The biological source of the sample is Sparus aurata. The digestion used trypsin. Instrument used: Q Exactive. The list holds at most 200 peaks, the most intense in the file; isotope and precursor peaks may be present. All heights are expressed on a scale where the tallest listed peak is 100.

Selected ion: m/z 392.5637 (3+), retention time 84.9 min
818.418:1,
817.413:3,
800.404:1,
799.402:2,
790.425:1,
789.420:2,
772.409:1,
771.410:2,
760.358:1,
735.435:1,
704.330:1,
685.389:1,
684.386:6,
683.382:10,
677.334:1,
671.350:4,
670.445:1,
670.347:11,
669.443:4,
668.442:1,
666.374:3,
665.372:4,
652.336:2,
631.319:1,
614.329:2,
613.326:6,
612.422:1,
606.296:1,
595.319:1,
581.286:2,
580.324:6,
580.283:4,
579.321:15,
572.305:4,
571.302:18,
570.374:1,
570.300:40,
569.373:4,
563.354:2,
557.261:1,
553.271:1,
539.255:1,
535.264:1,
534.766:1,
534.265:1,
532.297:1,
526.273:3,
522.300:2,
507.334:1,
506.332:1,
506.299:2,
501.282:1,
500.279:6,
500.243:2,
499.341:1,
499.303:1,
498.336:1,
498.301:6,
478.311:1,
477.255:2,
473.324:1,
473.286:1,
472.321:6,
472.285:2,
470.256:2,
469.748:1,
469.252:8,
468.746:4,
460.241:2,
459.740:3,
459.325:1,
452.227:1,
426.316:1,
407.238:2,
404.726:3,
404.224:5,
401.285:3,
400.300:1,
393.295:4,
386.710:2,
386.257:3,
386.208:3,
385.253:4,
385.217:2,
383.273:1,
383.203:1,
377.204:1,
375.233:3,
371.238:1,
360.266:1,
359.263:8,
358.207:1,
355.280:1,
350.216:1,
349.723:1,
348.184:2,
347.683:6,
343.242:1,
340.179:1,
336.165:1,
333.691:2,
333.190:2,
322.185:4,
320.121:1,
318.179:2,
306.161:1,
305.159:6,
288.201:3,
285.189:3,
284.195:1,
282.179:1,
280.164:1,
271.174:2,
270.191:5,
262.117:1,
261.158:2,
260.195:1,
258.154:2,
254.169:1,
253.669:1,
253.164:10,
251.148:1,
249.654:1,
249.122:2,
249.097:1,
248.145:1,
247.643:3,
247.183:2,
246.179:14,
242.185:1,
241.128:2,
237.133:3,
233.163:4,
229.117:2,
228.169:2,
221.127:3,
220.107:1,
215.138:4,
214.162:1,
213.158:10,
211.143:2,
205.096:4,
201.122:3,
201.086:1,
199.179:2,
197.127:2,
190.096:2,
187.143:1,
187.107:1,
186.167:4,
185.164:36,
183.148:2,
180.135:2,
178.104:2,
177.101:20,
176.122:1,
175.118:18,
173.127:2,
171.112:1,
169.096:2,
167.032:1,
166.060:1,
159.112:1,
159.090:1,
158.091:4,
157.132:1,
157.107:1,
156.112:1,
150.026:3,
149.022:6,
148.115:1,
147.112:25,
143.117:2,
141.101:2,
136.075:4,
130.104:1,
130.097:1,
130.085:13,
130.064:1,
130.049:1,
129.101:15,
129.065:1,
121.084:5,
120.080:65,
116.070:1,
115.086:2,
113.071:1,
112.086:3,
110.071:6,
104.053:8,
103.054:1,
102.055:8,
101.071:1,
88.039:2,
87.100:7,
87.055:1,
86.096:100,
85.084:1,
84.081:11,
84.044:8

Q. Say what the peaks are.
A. 147.112 is y1+ +K, 246.179 is y2+ +V, 359.263 is y3+ +I, 180.135 is y3++, 506.332 is y4+ +F, 253.669 is y4++, 563.354 is y5+ +G, 282.179 is y5++, 270.191 is b2+ +LR, 383.273 is b3+ +L, 498.301 is b4+ +D, 249.654 is b4++, 613.326 is b5+ +D, 670.347 is b6+ +G, 817.413 is b7+ +F, 129.101 is y1-H2O+, 130.085 is y1-NH3+, 228.169 is y2-H2O+, 253.164 is b2-NH3+, 595.319 is b5-H2O+, 652.336 is b6-H2O+, 799.402 is b7-H2O+, 355.280 is a3+, 789.420 is a7+, 185.164 is IV-CO internal, 201.122 is LD-CO internal, 213.158 is IV internal, 229.117 is LD internal, 233.163 is FI-CO internal, 261.158 is FI internal, 318.179 is GFI internal, 320.121 is DGF internal, 385.217 is RLD internal, 500.243 is RLDD internal, 84.081 is immonium K-NH3, 86.096 is immonium L/I, 88.039 is immonium D, 112.086 is immonium R-NH3, 120.080 is immonium F, 85.084 is immonium K-NH3 isotope, 87.100 is immonium L/I isotope, 121.084 is immonium F isotope, 148.115 is y1+ isotope, 186.167 is IV-CO internal isotope, 214.162 is IV internal isotope, 247.183 is y2+ isotope, 254.169 is b2-NH3+ isotope, 360.266 is y3+ isotope, 499.303 is b4+ isotope, 507.334 is y4+ isotope, 614.329 is b5+ isotope, 671.350 is b6+ isotope, 790.425 is a7+ isotope, 800.404 is b7-H2O+ isotope, 818.418 is b7+ isotope

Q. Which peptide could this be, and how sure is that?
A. LRLDDGFIVK (firm)
Probable co-eluting peptide: GFGFSLR (2+), giving 175.118 is y1+, 205.096 is b2+, 262.117 is b3+, 288.201 is y2+, 375.233 is y3+, 522.300 is y4+, 579.321 is y5+